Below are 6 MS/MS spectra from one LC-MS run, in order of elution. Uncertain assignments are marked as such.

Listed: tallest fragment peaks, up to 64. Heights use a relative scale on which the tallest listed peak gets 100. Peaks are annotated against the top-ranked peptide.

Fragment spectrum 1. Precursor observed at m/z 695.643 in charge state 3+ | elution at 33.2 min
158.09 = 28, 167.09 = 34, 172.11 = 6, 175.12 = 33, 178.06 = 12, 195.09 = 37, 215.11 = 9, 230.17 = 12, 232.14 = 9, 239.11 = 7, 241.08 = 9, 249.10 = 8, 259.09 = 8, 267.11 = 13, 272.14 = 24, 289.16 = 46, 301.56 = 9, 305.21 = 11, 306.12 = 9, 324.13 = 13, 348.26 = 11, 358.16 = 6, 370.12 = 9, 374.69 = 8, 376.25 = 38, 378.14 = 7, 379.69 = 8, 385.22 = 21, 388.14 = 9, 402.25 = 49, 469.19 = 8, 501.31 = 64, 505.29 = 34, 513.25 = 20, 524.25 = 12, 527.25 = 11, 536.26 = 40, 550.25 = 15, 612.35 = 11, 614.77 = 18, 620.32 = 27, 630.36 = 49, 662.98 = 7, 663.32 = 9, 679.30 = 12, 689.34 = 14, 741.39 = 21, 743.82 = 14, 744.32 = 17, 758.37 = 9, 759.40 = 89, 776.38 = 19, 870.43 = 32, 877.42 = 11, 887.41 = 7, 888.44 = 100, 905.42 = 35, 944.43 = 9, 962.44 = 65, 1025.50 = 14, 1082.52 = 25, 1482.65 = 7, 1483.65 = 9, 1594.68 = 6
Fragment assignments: 175.12 y1 +R; 232.14 y2 +G; 289.16 y3 +G; 402.25 y4 +L; 501.31 y5 +V; 630.36 y6 +E; 759.40 y7 +E; 888.44 y8 +E; 1025.50 y9 +H; 513.25 y9^2; 1082.52 y10 +G; 376.25 b1 +(+304.21)-A; 505.29 b2 +E; 620.32 b3 +D; 158.09 y1-NH3; 215.11 y2-NH3; 272.14 y3-NH3; 385.22 y4-NH3; 612.35 y6-H2O; 741.39 y7-H2O; 870.43 y8-H2O; 1482.65 y14-H3PO4; 689.34 b4-H3PO4; 776.38 b5-H3PO4; 905.42 b6-H3PO4; 962.44 b7-H3PO4; 550.25 b8-H3PO4^2; 614.77 b9-H3PO4^2; 679.30 b10-H3PO4^2; 743.82 b11-H3PO4^2; 348.26 a1; 662.98 parent-H3PO4^3; 167.09 internal GH-CO; 195.09 internal GH; 239.11 internal HE-CO; 241.08 internal EE-H2O; 249.10 internal HE-H2O; 259.09 internal EE; 267.11 internal HE; 306.12 internal EGH-H2O; 324.13 internal EGH; 358.16 internal EEV; 370.12 internal EEE-H2O; 388.14 internal EEE; 305.21 whole tag; 663.32 parent-H3PO4^3+i; 744.32 b11-H3PO4^2+i; 1483.65 y14-H3PO4+i
Proposed peptide: (+304.21)-AEDS(+79.97)SEGHEEEVLGGR
Confidence in the match: 70%
Other possibilities: (+304.21)-AEDSS(+79.97)EGHEEEVLGGR, probability 25%
The peaks do not settle the modification site.

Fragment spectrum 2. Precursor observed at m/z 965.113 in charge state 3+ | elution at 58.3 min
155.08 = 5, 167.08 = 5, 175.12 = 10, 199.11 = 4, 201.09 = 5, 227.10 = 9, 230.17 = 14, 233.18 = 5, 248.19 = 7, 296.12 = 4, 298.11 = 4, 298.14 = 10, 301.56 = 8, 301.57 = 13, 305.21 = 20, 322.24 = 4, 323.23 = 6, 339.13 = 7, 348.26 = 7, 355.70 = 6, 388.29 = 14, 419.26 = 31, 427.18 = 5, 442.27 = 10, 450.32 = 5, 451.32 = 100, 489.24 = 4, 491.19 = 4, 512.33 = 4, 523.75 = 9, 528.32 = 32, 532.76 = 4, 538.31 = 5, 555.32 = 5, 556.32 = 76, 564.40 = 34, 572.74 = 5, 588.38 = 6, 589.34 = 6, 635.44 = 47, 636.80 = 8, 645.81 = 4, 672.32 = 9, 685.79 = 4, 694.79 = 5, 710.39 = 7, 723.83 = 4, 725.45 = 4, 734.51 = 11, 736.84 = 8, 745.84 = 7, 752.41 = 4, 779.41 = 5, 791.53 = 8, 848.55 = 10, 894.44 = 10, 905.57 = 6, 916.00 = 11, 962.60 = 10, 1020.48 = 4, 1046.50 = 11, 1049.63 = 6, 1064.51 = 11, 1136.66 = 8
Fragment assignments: 451.32 y1 +K(+304.21); 564.40 y2 +L; 635.44 y3 +A; 734.51 y4 +V; 791.53 y5 +G; 848.55 y6 +G; 905.57 y7 +G; 962.60 y8 +G; 1049.63 y9 +S; 1136.66 y10 +S; 419.26 b1 +(+304.21)-N; 556.32 b2 +H; 710.39 b4 +PG; 355.70 b4^2; 538.31 b2-H2O; 779.41 b5-H3PO4; 894.44 b6-H3PO4; 694.79 b10-H3PO4^2; 528.32 a2; 155.08 internal PG; 199.11 internal PE-CO; 201.09 internal EA; 227.10 internal PE; 298.14 internal PEA; 427.18 internal PEAE; 305.21 whole tag
Proposed peptide: (+304.21)-NHPGS(+79.97)DTS(+79.97)PEAEASSGGGGVALK(+304.21)
Confidence in the match: 65%
Other possibilities: (+304.21)-NHPGSDT(+79.97)S(+79.97)PEAEASSGGGGVALK(+304.21), probability 20%; (+304.21)-NHPGS(+79.97)DT(+79.97)SPEAEASSGGGGVALK(+304.21), probability 15%
The peaks do not settle the modification site.

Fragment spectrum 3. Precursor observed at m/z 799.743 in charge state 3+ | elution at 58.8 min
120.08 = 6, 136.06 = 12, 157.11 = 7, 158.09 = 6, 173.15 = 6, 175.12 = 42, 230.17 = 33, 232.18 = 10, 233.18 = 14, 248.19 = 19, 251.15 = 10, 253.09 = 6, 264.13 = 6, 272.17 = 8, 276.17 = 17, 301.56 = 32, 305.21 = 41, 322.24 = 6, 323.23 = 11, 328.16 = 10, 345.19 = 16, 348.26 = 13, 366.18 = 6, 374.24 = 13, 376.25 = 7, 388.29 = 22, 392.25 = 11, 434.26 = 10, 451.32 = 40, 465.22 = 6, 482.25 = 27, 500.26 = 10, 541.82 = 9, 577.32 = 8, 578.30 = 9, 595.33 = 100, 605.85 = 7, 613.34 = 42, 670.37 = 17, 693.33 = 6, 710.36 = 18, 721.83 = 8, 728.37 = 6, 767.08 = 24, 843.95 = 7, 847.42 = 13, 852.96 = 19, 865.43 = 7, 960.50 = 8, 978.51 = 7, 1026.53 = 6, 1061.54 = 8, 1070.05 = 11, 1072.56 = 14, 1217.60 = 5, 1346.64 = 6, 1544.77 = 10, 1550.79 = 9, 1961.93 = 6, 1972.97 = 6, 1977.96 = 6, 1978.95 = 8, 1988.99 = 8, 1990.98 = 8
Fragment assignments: 175.12 y1 +R; 276.17 y2 +T; 392.25 b1 +(+304.21)-S; 541.82 b4^2 +K(+304.21)EE; 605.85 b5^2 +Q; 670.37 b6^2 +E; 852.96 b9^2 +LHD; 157.11 y1-H2O; 158.09 y1-NH3; 345.19 y3-H3PO4; 482.25 y4-H3PO4; 595.33 y5-H3PO4; 710.36 y6-H3PO4; 847.42 y7-H3PO4; 960.50 y8-H3PO4; 1217.60 y10-H3PO4; 1346.64 y11-H3PO4; 843.95 b9-H2O^2; 767.08 parent-H3PO4^3; 366.18 internal LHD; 305.21 whole tag
Proposed peptide: (+304.21)-SK(+304.21)EEQELHDIHS(+79.97)TR
Confidence in the match: 95%
Other possibilities: -

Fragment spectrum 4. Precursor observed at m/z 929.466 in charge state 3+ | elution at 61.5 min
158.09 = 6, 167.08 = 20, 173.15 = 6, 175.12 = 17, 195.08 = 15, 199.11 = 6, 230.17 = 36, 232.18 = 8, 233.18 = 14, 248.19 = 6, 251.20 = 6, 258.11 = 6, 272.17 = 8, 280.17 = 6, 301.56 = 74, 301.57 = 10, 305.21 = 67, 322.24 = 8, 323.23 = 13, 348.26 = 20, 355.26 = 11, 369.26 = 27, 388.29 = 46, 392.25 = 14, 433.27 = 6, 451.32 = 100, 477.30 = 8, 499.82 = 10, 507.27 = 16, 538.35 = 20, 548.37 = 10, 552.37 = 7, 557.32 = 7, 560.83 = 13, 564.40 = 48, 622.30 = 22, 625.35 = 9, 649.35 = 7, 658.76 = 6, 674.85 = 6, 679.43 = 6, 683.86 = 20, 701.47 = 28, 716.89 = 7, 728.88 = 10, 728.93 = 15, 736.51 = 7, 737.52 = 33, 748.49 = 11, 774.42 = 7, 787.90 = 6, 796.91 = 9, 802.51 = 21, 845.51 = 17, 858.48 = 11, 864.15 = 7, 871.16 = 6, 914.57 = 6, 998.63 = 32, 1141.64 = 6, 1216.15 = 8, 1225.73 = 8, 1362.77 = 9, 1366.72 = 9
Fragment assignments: 451.32 y1 +K(+304.21); 564.40 y2 +L; 701.47 y3 +H; 802.51 y4 +T; 998.63 y6 +PV; 499.82 y6^2; 392.25 b1 +(+304.21)-S; 507.27 b2 +D; 622.30 b3 +D; 1141.64 b5 +SK(+304.21); 649.35 b7-H3PO4^2; 305.21 whole tag
Proposed peptide: (+304.21)-SDDSK(+304.21)SS(+79.97)S(+79.97)PEPVTHLK(+304.21)
Confidence in the match: 50%
Other possibilities: (+304.21)-SDDSK(+304.21)S(+79.97)SS(+79.97)PEPVTHLK(+304.21), probability 30%; (+304.21)-SDDS(+79.97)K(+304.21)SSS(+79.97)PEPVTHLK(+304.21), probability 5%; (+304.21)-SDDSK(+304.21)S(+79.97)S(+79.97)SPEPVTHLK(+304.21), probability 5%
The peaks do not settle the modification site.

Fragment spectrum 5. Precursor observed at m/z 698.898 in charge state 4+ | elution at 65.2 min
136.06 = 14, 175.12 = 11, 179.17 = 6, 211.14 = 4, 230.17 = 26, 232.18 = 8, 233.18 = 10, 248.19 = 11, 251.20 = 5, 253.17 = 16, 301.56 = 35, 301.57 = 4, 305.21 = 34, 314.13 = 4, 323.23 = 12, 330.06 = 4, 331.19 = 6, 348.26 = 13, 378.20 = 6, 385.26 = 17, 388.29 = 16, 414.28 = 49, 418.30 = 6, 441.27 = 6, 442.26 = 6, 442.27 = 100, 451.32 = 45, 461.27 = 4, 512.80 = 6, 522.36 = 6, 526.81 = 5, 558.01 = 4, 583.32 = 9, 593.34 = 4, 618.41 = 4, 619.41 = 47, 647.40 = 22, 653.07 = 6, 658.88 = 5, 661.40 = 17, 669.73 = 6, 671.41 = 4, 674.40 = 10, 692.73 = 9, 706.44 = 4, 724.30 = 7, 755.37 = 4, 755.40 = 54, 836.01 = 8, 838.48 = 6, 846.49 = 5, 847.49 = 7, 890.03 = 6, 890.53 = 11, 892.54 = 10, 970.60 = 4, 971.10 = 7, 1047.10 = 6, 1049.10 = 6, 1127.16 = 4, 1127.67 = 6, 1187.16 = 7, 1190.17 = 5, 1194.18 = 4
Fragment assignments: 451.32 y1 +K(+304.21); 522.36 y2 +A; 619.41 y3 +P; 442.27 b1 +(+304.21)-H; 755.40 b4 +PTD; 378.20 b4^2; 512.80 b6^2 +IR; 669.73 b12^3; 253.17 y2-NH3^2; 836.01 y10-H3PO4^2; 970.60 y12-H3PO4^2; 1127.16 y15-H3PO4^2; 414.28 a1; 674.40 parent-H3PO4^4; 314.13 internal PTD; 583.32 internal PTDIR; 305.21 whole tag; 971.10 y12-H3PO4^2+i; 1127.67 y15-H3PO4^2+i
Proposed peptide: (+304.21)-HPTDIRPPEQVK(+304.21)S(+79.97)PAK(+304.21)
Confidence in the match: 90%
Other possibilities: -
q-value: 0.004

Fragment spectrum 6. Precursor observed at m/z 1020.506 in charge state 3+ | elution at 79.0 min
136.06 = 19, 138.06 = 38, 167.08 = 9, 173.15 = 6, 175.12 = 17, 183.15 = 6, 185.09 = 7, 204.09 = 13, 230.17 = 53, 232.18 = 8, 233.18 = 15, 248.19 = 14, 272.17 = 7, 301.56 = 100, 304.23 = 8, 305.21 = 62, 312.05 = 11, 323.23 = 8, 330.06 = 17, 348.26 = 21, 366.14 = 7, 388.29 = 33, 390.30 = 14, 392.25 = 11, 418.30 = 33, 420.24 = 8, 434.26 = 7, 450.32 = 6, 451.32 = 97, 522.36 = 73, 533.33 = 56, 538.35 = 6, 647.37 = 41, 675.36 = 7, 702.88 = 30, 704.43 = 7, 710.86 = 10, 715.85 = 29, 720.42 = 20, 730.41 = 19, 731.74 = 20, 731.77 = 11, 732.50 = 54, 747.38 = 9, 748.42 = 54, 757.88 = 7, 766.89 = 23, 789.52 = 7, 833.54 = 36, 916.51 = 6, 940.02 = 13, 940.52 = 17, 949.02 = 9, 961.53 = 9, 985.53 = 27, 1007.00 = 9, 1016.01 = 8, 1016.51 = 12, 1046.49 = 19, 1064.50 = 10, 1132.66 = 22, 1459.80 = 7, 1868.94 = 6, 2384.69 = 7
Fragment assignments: 451.32 y1 +K(+304.21); 522.36 y2 +A; 732.50 y4 +PI; 833.54 y5 +T; 1132.66 y8 +PSD; 1459.80 y11 +PTE; 730.41 y11^2; 418.30 b1 +(+304.21)-L; 533.33 b2 +D; 647.37 b3 +N; 748.42 b4 +T; 916.51 b6 +PA; 940.02 y15-H3PO4^2; 985.53 b7-H3PO4; 390.30 a1; 720.42 a4; 167.08 internal PS-H2O; 185.09 internal PS; 305.21 whole tag; 940.52 y15-H3PO4^2+i
Proposed peptide: (+304.21)-LDNTPAS(+79.97)PPRS(+79.97)PTEPSDTPIAK(+304.21)
Confidence in the match: 70%
Other possibilities: (+304.21)-LDNTPAS(+79.97)PPRSPT(+79.97)EPSDTPIAK(+304.21), probability 25%
The peaks do not settle the modification site.

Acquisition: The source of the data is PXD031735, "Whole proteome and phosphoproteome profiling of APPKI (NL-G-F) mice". The sample is from Mus musculus. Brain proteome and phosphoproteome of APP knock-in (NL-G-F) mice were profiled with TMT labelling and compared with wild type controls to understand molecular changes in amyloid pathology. Brains lysed, digested, labeled with 16 TMT tags and pooled; basic pH RP fractionation, 95% phosphopeptide enrichment and 5% whole proteome; nano-LC 2.5 h (proteome) or 4 h (phospho) gradient on Q Exactive HF. The sample: material: brain. The proteins were cleaved with trypsin. How were the spectra acquired? On Q Exactive HF, using HCD.